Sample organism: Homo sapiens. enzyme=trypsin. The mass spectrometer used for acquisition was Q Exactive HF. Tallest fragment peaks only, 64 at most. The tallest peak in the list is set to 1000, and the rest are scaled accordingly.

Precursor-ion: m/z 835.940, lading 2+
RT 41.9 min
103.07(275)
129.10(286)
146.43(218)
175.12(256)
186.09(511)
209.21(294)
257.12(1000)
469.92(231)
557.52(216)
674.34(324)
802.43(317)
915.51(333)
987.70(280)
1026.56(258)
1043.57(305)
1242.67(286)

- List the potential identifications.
  ANALEEQLKEQELR (confidence 99%)

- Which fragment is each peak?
  175.12 [y1], 186.09 [b2], 257.12 [b3], 674.34 [y5], 802.43 [y6], 915.51 [y7], 1026.56 [y8-NH3], 1043.57 [y8]

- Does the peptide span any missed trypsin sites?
  1; cleavage was missed after K9.

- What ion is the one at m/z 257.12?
  The annotation at m/z 257.12 is b3, which stands for the first 3 residues (ANA), charge 1+.

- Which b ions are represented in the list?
  b2 and b3.

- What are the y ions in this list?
  y1, y5, y6, y7 and y8.